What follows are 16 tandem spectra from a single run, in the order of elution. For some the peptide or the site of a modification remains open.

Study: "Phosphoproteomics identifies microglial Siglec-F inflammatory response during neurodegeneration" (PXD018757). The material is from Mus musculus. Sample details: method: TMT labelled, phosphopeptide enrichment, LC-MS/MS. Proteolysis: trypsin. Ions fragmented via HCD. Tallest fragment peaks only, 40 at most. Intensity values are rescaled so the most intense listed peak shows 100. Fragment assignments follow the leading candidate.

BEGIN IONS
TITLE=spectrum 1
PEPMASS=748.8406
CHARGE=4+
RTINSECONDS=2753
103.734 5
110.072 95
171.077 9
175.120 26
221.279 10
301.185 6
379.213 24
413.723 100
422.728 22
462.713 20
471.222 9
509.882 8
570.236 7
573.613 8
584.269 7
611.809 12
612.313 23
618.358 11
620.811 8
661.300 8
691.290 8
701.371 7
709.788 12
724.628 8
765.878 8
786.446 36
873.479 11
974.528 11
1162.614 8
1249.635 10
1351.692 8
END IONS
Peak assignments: [(175.120, "y1 +R"), (618.358, "y5"), (786.446, "y7 +PA"), (873.479, "y8 +S"), (974.528, "y9 +T"), (1162.614, "y11 +TS"), (1249.635, "y12 +S"), (301.185, "b4^2"), (709.788, "b13^2"), (379.213, "b6-H3PO4^2"), (462.713, "b7-H3PO4^2"), (110.072, "immonium H")]
What it could be:
1. [TMT6plex]-GASRSS[Phospho]S[Phospho]PGAGGGHSTSTSTSPATTLQR (doubtful)
2. [TMT6plex]-GASRS[Phospho]SS[Phospho]PGAGGGHSTSTSTSPATTLQR (doubtful)
3. [TMT6plex]-GASRSS[Phospho]SPGAGGGHS[Phospho]TSTSTSPATTLQR (doubtful)
4. [TMT6plex]-GASRSS[Phospho]SPGAGGGHST[Phospho]STSTSPATTLQR (doubtful)
Same sequence; the site is what is uncertain.
Observed mass: 2991.333 Da

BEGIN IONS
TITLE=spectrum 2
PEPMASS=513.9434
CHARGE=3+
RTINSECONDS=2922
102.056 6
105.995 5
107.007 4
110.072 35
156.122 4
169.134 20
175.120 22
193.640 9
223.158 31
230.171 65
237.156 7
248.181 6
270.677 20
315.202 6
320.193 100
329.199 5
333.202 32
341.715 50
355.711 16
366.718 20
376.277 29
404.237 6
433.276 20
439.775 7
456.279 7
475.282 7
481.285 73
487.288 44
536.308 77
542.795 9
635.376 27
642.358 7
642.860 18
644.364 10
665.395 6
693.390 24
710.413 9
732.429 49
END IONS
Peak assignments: [(376.277, "y1 +K[TMT6plex]"), (536.308, "y2 +C[Carbamidomethyl]"), (635.376, "y3 +V"), (732.429, "y4 +P"), (366.718, "y4^2"), (193.640, "b1^2 +[TMT6plex]-R"), (237.156, "b2^2 +S"), (456.279, "b2-NH3"), (320.193, "b4-H3PO4^2"), (710.413, "b5-H3PO4"), (355.711, "b5-H3PO4^2"), (404.237, "b6-H3PO4^2"), (481.285, "precursor-H3PO4^3"), (230.171, "intact tag")]
What it could be:
1. [TMT6plex]-RSPS[Phospho]APVC[Carbamidomethyl]K[TMT6plex] (fairly confident)
Molecular formula: C57[13C]8H113N16[15N]2O20PS
Intensity explained: 56%
Species: Mus musculus
Observed mass: 1538.808 Da

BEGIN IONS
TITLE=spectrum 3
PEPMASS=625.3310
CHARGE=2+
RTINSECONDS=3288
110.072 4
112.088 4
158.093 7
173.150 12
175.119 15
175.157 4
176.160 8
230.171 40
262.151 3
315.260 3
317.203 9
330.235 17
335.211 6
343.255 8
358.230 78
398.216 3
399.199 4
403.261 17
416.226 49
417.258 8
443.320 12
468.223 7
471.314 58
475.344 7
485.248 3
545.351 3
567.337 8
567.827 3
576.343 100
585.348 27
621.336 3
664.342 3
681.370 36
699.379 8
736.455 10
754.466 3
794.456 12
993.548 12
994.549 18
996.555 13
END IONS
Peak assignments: [(175.119, "y1 +R"), (262.151, "y2 +S"), (416.226, "y4 +PG"), (358.230, "b1 +[TMT6plex]-Q"), (471.314, "b2 +I"), (158.093, "y1-NH3"), (398.216, "y4-H2O"), (399.199, "y4-NH3"), (485.248, "y5-H3PO4"), (681.370, "y7-H3PO4"), (794.456, "y8-H3PO4"), (736.455, "b5-H3PO4"), (330.235, "a1"), (443.320, "a2"), (576.343, "precursor-H3PO4^2"), (112.088, "immonium R-NH3"), (230.171, "intact tag")]
What it could be:
1. [TMT6plex]-QIPVS[Phospho]PGSR (confident)
Molecular formula: C48[13C]4H90N14[15N]O18P
Intensity explained: 70%
Species: Mus musculus
Observed mass: 1248.647 Da

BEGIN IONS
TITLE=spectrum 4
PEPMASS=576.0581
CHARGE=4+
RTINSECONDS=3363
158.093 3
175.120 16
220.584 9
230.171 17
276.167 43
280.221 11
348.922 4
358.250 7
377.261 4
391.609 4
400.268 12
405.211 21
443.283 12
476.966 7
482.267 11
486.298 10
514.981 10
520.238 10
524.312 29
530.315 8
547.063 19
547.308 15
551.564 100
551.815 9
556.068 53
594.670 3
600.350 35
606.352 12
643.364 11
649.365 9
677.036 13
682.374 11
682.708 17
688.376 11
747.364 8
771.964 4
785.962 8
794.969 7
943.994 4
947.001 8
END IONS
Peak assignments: [(175.120, "y1 +R"), (276.167, "y2 +T"), (405.211, "y3 +E"), (520.238, "y4 +D"), (747.364, "y6 +NL"), (358.250, "b2^2 +[TMT6plex]-K[TMT6plex]Q"), (377.261, "b4^3 +K[TMT6plex]G"), (594.670, "b9^3"), (158.093, "y1-NH3"), (785.962, "b8-H3PO4^2"), (551.564, "precursor-H3PO4^4"), (230.171, "intact tag"), (551.815, "precursor-H3PO4^4 M+1")]
What it could be:
1. [TMT6plex]-K[TMT6plex]QK[TMT6plex]GS[Phospho]EENLDETR (confident)
Molecular formula: C85[13C]12H165N23[15N]3O35P
Intensity explained: 41%
Species: Mus musculus
Observed mass: 2300.203 Da

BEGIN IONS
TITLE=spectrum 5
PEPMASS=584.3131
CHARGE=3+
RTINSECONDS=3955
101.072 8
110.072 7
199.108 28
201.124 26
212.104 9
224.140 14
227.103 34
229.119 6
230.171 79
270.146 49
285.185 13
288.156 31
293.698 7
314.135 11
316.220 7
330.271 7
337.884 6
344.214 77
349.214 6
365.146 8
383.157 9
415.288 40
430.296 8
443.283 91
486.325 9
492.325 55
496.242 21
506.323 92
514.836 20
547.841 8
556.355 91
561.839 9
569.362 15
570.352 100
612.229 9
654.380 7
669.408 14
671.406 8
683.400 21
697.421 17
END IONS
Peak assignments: [(612.229, "y5"), (344.214, "b1 +[TMT6plex]-N"), (443.283, "b2 +V"), (654.380, "b4 +PN"), (506.323, "b5^2 +K[TMT6plex]"), (570.352, "b6^2 +Q"), (683.400, "b8^2 +PE"), (201.124, "y2-H3PO4"), (288.156, "y3-H3PO4"), (561.839, "b6-NH3^2"), (316.220, "a1"), (415.288, "a2"), (199.108, "internal-PE-CO"), (212.104, "internal-PN"), (227.103, "internal-PE"), (314.135, "internal-PES"), (486.325, "internal-K[TMT6plex]Q"), (569.362, "internal-PNK[TMT6plex]"), (697.421, "internal-PNK[TMT6plex]Q"), (101.072, "immonium Q"), (230.171, "intact tag")]
What it could be:
1. [TMT6plex]-NVPNK[TMT6plex]QPESS[Phospho]L (leaning)
2. [TMT6plex]-NVPNK[TMT6plex]QPES[Phospho]SL (doubtful)
Same sequence; the site is what is uncertain.
Species: Mus musculus
Observed mass: 1749.917 Da

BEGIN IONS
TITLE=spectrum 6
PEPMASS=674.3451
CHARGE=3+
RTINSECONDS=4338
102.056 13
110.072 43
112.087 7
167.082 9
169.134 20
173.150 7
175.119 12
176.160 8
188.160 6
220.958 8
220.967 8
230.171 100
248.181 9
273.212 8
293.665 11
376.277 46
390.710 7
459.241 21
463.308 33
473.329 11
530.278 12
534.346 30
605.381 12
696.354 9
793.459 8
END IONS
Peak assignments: [(376.277, "y1 +K[TMT6plex]"), (463.308, "y2 +S"), (534.346, "y3 +A"), (605.381, "y4 +A"), (793.459, "y6 +ST"), (102.056, "immonium E"), (230.171, "intact tag")]
What it could be:
1. [TMT6plex]-LSTS[Phospho]SETVNSTAASK[TMT6plex] (doubtful)
2. [TMT6plex]-LS[Phospho]TSSETVNSTAASK[TMT6plex] (doubtful)
3. [TMT6plex]-LSTSS[Phospho]ETVNSTAASK[TMT6plex] (doubtful)
4. [TMT6plex]-LST[Phospho]SSETVNSTAASK[TMT6plex] (doubtful)
Same sequence; the site is what is uncertain.
Observed mass: 2020.013 Da

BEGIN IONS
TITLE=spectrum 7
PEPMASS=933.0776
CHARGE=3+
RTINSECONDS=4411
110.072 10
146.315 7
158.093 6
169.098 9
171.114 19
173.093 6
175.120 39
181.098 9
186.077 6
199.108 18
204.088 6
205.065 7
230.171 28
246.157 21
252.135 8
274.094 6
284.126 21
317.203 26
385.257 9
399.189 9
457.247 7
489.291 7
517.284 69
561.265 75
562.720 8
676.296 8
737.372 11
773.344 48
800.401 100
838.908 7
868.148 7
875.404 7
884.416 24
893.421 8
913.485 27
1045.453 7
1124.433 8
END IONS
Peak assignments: [(175.120, "y1 +R"), (246.157, "y2 +A"), (561.265, "y5 +GEE"), (676.296, "y6 +D"), (773.344, "y7 +P"), (1124.433, "y10 +PSS[Phospho]"), (562.720, "y10^2"), (317.203, "b1 +[TMT6plex]-S"), (517.284, "b3 +AE"), (800.401, "b6 +PAD"), (913.485, "b7 +L"), (158.093, "y1-NH3"), (489.291, "a3"), (169.098, "internal-PA"), (171.114, "internal-PT-CO"), (173.093, "internal-TA"), (181.098, "internal-PT-H2O"), (199.108, "internal-PT"), (205.065, "internal-M[Oxidation]G"), (284.126, "internal-PAD"), (399.189, "internal-PTAE"), (230.171, "intact tag")]
What it could be:
1. [TMT6plex]-SAEPADLM[Oxidation]GSPTAEAPSS[Phospho]PDGEEAR (leaning)
2. [TMT6plex]-SAEPADLM[Oxidation]GSPTAEAPS[Phospho]SPDGEEAR (doubtful)
Same sequence; the site is what is uncertain.
Species: Mus musculus
Observed mass: 2796.211 Da

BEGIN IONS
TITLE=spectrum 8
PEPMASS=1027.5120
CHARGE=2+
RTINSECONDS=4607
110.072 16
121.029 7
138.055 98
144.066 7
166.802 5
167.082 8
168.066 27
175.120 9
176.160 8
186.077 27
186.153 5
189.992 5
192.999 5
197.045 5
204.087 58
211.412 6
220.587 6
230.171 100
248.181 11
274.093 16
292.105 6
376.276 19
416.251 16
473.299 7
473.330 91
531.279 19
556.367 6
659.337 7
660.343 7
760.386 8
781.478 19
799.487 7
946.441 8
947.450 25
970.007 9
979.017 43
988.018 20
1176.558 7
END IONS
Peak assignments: [(376.276, "y1 +K[TMT6plex]"), (473.330, "y2 +P"), (416.251, "b1 +[TMT6plex]-W"), (531.279, "b2 +D"), (659.337, "b3 +Q"), (760.386, "b4 +T"), (946.441, "b6 +AD"), (556.367, "y3-H3PO4"), (781.478, "y6-H3PO4"), (230.171, "intact tag")]
What it could be:
1. [TMT6plex]-WDQTADQTPGAT[Phospho]PK[TMT6plex] (leaning)
2. [TMT6plex]-WDQTADQT[Phospho]PGATPK[TMT6plex] (doubtful)
Same sequence; the site is what is uncertain.
Species: Mus musculus
Observed mass: 2053.009 Da

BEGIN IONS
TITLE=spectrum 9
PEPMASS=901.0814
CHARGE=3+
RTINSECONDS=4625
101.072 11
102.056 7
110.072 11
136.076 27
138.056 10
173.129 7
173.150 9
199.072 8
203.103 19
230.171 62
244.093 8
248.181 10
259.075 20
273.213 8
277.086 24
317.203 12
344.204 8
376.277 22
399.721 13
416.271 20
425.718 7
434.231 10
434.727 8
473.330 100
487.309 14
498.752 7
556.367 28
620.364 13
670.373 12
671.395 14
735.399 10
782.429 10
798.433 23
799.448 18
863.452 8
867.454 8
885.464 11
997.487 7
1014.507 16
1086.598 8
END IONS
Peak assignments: [(376.277, "y1 +K[TMT6plex]"), (473.330, "y2 +P"), (620.364, "y3 +M[Oxidation]"), (735.399, "y4 +D"), (863.452, "y5 +Q"), (317.203, "b1 +[TMT6plex]-S"), (416.271, "b2 +V"), (487.309, "b3 +A"), (556.367, "y3-CH4SO"), (671.395, "y4-CH4SO"), (799.448, "y5-CH4SO"), (1086.598, "y8-CH4SO"), (670.373, "b5-H3PO4"), (798.433, "b6-H3PO4"), (885.464, "b7-H3PO4"), (1014.507, "b8-H3PO4"), (244.093, "internal-QD"), (259.075, "internal-EM[Oxidation]-H2O"), (277.086, "internal-EM[Oxidation]"), (101.072, "immonium Q"), (102.056, "immonium E"), (136.076, "immonium Y"), (230.171, "intact tag")]
What it could be:
1. [TMT6plex]-SVAS[Phospho]NQSEM[Oxidation]EYSSLQDM[Oxidation]PK[TMT6plex] (fairly confident)
Molecular formula: C103[13C]8H180N25[15N]2O44PS2
Intensity explained: 76%
Species: Mus musculus
Observed mass: 2700.222 Da

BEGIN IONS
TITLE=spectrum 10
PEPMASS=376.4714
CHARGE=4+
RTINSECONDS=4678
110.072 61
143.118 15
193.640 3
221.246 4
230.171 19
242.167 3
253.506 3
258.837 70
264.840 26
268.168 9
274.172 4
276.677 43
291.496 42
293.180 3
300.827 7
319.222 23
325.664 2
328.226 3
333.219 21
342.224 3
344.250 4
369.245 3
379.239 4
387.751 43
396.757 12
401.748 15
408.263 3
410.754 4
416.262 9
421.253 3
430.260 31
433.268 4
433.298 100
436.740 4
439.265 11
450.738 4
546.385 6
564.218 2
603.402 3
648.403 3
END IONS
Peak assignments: [(433.298, "y2 +GK[TMT6plex]"), (546.385, "y3 +L"), (603.402, "y4 +G"), (193.640, "b1^2 +[TMT6plex]-R"), (242.167, "b2^2 +P"), (325.664, "b3^2 +S[Phospho]"), (450.738, "b5^2 +LH"), (300.827, "b5^3"), (276.677, "b3-H3PO4^2"), (333.219, "b4-H3PO4^2"), (401.748, "b5-H3PO4^2"), (430.260, "b6-H3PO4^2"), (110.072, "immonium H"), (230.171, "intact tag")]
What it could be:
1. [TMT6plex]-RPS[Phospho]LHGLGK[TMT6plex] (confident)
Molecular formula: C58[13C]8H114N17[15N]2O18P
Intensity explained: 50%
Species: Mus musculus
Observed mass: 1501.856 Da

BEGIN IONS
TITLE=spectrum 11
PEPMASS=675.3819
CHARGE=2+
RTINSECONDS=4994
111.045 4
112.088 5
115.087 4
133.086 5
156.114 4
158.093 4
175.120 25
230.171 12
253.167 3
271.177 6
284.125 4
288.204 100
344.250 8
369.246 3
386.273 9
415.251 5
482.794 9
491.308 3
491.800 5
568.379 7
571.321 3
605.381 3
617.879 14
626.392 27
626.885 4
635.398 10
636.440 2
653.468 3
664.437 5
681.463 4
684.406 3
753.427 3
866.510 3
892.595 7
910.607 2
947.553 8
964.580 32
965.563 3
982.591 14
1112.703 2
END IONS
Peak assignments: [(175.120, "y1 +R"), (288.204, "y2 +I"), (571.321, "y5 +PAD"), (684.406, "y6 +L"), (386.273, "b1 +[TMT6plex]-R"), (158.093, "y1-NH3"), (271.177, "y2-NH3"), (753.427, "y7-H3PO4"), (866.510, "y8-H3PO4"), (568.379, "b3-H3PO4"), (681.463, "b4-H3PO4"), (964.580, "b7-H3PO4"), (482.794, "b7-H3PO4^2"), (626.392, "precursor-H3PO4^2"), (284.125, "internal-PAD"), (112.088, "immonium R-NH3"), (230.171, "intact tag")]
What it could be:
1. [TMT6plex]-RLS[Phospho]LPADIR (confident)
Molecular formula: C53[13C]4H102N16[15N]O18P
Intensity explained: 68%
Observed mass: 1348.749 Da

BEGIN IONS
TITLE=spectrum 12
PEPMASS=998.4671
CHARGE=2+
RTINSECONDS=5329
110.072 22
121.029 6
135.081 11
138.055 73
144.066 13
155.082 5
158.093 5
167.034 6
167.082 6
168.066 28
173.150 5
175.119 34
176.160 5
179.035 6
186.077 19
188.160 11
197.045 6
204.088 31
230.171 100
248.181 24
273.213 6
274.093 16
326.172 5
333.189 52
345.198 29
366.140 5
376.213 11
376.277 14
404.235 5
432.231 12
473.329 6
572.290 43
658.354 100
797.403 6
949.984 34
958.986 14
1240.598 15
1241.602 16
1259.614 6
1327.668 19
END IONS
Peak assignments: [(175.119, "y1 +R"), (333.189, "y3 +SA"), (658.354, "y6 +PLD"), (345.198, "b1 +[TMT6plex]-D"), (432.231, "b2 +S"), (158.093, "y1-NH3"), (572.290, "b4-H3PO4"), (797.403, "b7-H3PO4"), (1240.598, "b12-H3PO4"), (404.235, "a2"), (326.172, "internal-LDP"), (230.171, "intact tag"), (1241.602, "b12-H3PO4 M+1")]
What it could be:
1. [TMT6plex]-DSAS[Phospho]PGAASGLDPLDSAR (fairly confident)
Molecular formula: C76[13C]4H132N22[15N]O34P
Intensity explained: 51%
Species: Mus musculus
Observed mass: 1994.920 Da

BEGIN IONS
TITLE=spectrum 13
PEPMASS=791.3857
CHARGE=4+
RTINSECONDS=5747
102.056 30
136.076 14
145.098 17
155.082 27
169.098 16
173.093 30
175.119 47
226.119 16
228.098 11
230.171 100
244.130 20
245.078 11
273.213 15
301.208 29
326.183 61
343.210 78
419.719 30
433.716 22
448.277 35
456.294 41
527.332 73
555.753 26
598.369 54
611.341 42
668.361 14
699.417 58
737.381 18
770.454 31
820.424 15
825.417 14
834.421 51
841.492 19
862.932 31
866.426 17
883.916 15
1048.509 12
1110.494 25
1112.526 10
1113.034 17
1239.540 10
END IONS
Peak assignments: [(175.119, "y1 +R"), (343.210, "y3 +PA"), (456.294, "y4 +L"), (527.332, "y5 +A"), (598.369, "y6 +A"), (699.417, "y7 +T"), (770.454, "y8 +A"), (841.492, "y9 +A"), (301.208, "b1 +[TMT6plex]-A"), (448.277, "b2 +F"), (611.341, "b3 +Y"), (668.361, "b4 +G"), (326.183, "y3-NH3"), (737.381, "b5-H3PO4"), (866.426, "b6-H3PO4"), (1110.494, "b8-H3PO4"), (1239.540, "b9-H3PO4"), (834.421, "b11-H3PO4^2"), (862.932, "b12-H3PO4^2"), (1112.526, "b17-H3PO4^2"), (273.213, "a1"), (145.098, "internal-AT-CO"), (155.082, "internal-GP"), (169.098, "internal-PA"), (173.093, "internal-AT"), (226.119, "internal-AAT-H2O"), (244.130, "internal-AAT"), (245.078, "internal-ED"), (102.056, "immonium E"), (136.076, "immonium Y"), (230.171, "intact tag"), (1113.034, "b17-H3PO4^2 M+1")]
What it could be:
1. [TMT6plex]-AFYGS[Phospho]EEDEAK[TMT6plex]GPGSEEAATAALPAR (confident)
Molecular formula: C128[13C]8H211N32[15N]2O50P
Intensity explained: 88%
Species: Mus musculus
Observed mass: 3161.514 Da

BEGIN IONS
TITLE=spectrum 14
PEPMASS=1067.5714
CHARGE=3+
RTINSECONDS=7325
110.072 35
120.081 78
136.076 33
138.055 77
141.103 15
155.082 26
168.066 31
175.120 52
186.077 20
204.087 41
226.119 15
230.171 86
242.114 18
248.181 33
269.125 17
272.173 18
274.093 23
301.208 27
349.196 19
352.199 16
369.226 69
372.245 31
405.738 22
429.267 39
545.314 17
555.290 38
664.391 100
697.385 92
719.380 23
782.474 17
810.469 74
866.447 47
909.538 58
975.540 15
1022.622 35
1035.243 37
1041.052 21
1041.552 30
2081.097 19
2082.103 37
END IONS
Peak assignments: [(175.120, "y1 +R"), (272.173, "y2 +P"), (369.226, "y3 +P"), (301.208, "b1 +[TMT6plex]-A"), (372.245, "b2 +A"), (429.267, "b3 +G"), (697.385, "b6 +PGN"), (810.469, "b7 +L"), (909.538, "b8 +V"), (1022.622, "b9 +L"), (352.199, "y3-NH3"), (2081.097, "y17-H3PO4"), (1041.052, "y17-H3PO4^2"), (782.474, "a7"), (226.119, "internal-AGP"), (269.125, "internal-PGN"), (230.171, "intact tag"), (1041.552, "y17-H3PO4^2 M+1"), (2082.103, "y17-H3PO4 M+1")]
What it could be:
1. [TMT6plex]-AAGPGNLVLPGS[Phospho]LTASLEC[Carbamidomethyl]VK[TMT6plex]EEPPR (doubtful)
2. [TMT6plex]-AAGPGNLVLPGSLTAS[Phospho]LEC[Carbamidomethyl]VK[TMT6plex]EEPPR (doubtful)
3. [TMT6plex]-AAGPGNLVLPGSLT[Phospho]ASLEC[Carbamidomethyl]VK[TMT6plex]EEPPR (doubtful)
Same sequence; the site is what is uncertain.
Species: Mus musculus
Observed mass: 3199.692 Da

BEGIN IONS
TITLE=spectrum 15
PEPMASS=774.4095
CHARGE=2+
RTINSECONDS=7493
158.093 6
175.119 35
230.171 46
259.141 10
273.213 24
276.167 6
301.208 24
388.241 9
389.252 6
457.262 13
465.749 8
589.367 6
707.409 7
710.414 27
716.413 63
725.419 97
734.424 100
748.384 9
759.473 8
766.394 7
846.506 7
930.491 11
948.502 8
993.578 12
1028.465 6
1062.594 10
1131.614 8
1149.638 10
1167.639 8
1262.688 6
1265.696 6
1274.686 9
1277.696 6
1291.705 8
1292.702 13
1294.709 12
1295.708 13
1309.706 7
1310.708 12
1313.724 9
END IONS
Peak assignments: [(175.119, "y1 +R"), (276.167, "y2 +T"), (389.252, "y3 +L"), (589.367, "y5 +SI"), (759.473, "y7 +GI"), (846.506, "y8 +S"), (993.578, "y9 +F"), (301.208, "b1 +[TMT6plex]-A"), (388.241, "b2 +S"), (158.093, "y1-NH3"), (259.141, "y2-NH3"), (1062.594, "y10-H3PO4"), (1149.638, "y11-H3PO4"), (457.262, "b3-H3PO4"), (748.384, "b6-H3PO4"), (948.502, "b8-H3PO4"), (1028.465, "b8-H2O"), (273.213, "a1"), (725.419, "precursor-H3PO4^2"), (230.171, "intact tag")]
What it could be:
1. [TMT6plex]-ASS[Phospho]FSGISILTR (confident)
Molecular formula: C62[13C]4H112N16[15N]O23P
Intensity explained: 51%
Species: Mus musculus
Observed mass: 1546.804 Da

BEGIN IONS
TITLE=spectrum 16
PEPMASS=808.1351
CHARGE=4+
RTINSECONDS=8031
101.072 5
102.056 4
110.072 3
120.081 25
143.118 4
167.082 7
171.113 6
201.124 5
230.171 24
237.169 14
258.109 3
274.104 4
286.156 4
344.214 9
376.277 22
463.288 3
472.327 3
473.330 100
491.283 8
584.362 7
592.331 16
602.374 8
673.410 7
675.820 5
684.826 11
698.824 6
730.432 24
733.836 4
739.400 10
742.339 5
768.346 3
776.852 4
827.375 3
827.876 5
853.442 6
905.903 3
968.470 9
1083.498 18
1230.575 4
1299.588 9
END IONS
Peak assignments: [(376.277, "y1 +K[TMT6plex]"), (473.330, "y2 +P"), (237.169, "y2^2"), (602.374, "y3 +E"), (673.410, "y4 +A"), (730.432, "y5 +G"), (344.214, "b1 +[TMT6plex]-N"), (491.283, "b2 +F"), (592.331, "b3 +T"), (739.400, "b4 +F"), (853.442, "b5 +N"), (968.470, "b6 +D"), (1083.498, "b7 +D"), (1230.575, "b8 +F"), (584.362, "y3-H2O"), (1299.588, "b9-H3PO4"), (463.288, "a2"), (143.118, "internal-GL-CO"), (171.113, "internal-GL"), (201.124, "internal-LS"), (258.109, "internal-GAE"), (274.104, "internal-SAD"), (102.056, "immonium E"), (120.081, "immonium F"), (230.171, "intact tag")]
What it could be:
1. [TMT6plex]-NFTFNDDFS[Phospho]PSSTSSADLSGLGAEPK[TMT6plex] (fairly confident)
Molecular formula: C132[13C]8H212N31[15N]2O52P
Intensity explained: 83%
Species: Mus musculus
Observed mass: 3228.511 Da